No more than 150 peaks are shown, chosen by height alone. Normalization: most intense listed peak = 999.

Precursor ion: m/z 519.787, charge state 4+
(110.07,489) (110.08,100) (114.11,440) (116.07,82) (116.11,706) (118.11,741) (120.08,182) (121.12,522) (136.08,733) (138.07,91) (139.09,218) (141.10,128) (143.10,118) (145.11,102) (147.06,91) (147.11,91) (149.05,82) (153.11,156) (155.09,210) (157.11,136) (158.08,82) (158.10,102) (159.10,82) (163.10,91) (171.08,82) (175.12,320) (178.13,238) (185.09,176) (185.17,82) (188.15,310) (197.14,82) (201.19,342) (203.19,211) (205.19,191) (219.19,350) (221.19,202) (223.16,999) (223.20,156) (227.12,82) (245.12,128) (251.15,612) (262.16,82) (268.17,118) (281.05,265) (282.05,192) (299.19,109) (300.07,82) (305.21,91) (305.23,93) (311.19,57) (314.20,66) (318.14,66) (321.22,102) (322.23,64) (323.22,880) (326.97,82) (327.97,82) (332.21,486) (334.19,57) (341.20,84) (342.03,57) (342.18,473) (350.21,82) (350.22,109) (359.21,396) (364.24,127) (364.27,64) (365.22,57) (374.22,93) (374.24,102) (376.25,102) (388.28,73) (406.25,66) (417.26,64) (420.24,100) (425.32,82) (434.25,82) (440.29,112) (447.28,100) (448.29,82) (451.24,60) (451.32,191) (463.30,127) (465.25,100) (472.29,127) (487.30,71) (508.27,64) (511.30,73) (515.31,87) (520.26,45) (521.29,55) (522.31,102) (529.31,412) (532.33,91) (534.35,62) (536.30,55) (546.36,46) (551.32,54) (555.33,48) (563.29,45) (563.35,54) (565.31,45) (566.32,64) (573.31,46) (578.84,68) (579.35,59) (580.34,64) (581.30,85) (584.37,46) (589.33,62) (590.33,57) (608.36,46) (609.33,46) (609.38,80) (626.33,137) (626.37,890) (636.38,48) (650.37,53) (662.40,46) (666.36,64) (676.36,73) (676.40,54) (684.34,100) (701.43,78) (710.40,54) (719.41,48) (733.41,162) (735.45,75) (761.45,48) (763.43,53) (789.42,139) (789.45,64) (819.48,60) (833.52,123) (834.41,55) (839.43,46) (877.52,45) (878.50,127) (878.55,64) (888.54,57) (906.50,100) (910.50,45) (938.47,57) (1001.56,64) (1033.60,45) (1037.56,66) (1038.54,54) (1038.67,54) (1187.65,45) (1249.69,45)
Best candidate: (itraq8)-HIVLSGGSTMYPGLPSR
How sure: 0.90
Elemental formula: C85[13C]7H150N25[15N]O26S | Calculated mass: 2075.1140 Da | Intensity explained: 30% | Bonds covered: 7 of 16 | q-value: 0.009 | Protein match: Actin-related protein 2 (CORO2B, A0ABI7XA77) | Location: 355-371 | Protein's organism: Felis catus | Precursor neutral mass: 2075.119 Da | Order not shown by the fragments: H1-T9, P15-S16
Ions assigned: imm(H) at 110.07, reporter ion at 114.11, reporter ion at 116.11, reporter ion at 118.11, imm(Y) at 136.08, y1 at 175.12, y2-NH3 at 245.12, int(PGL) at 268.17, int(YPG) at 318.14, y3-NH3 at 342.18, y3 at 359.21, int(PGLP) at 365.22, b6-H2O++ at 447.28, y4 at 472.29, y5-H2O at 511.30, y5 at 529.31, b9++ at 578.84, y6-H2O at 608.36, y6-NH3 at 609.33, y6 at 626.37, y7 at 789.42

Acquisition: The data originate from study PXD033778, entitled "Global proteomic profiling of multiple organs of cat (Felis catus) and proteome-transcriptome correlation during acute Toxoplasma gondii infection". The sample is from Felis catus. Sample details: time: 7 days post-infection. Cleavage enzyme: trypsin. The mass spectrometer was TripleTOF 5600.